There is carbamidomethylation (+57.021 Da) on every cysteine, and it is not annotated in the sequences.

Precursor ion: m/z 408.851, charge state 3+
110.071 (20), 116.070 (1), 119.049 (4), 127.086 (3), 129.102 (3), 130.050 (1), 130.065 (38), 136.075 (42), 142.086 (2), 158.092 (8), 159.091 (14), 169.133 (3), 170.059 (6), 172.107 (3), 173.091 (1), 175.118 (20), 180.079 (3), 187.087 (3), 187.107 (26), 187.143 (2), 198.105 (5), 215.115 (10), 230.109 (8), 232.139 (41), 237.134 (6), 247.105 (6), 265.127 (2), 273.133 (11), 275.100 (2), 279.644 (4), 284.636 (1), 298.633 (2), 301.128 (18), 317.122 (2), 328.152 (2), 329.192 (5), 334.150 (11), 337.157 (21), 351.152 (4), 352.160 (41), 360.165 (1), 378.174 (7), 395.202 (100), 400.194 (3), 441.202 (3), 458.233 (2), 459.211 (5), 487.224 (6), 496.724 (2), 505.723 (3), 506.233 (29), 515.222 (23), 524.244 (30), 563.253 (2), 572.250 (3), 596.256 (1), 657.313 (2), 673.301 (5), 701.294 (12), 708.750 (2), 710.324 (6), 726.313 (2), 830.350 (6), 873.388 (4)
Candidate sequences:
1) DVHYWEYGR: high
Modified residues: none | Formula: C57H73N15O16 | Calculated monoisotopic mass: 1223.5360 Da | Explained intensity: 74% | Protein: Sorbitol dehydrogenase (SORD, Q00796) | Protein positions: 48-56 | Species: Homo sapiens | Order not shown by the fragments: D1-V2
Fragment annotation:
110.071: imm. H
136.075: imm. Y
158.092: y1-NH3
159.091: imm. W
175.118: y1
187.107: a2
198.105: y3++
215.115: y2-NH3
232.139: y2
237.134: VH internal
273.133: HY-CO internal
301.128: HY internal
334.150: b3-H2O
351.152: b5++
352.160: b3
378.174: y3-NH3
395.202: y3
400.194: VHY internal
496.724: y7-H2O++
505.723: y7++
506.233: y4-H2O
515.222: b4
524.244: y4
710.324: y5
830.350: b6
873.388: y6

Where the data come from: Sample: Homo sapiens. Dissociation method: HCD.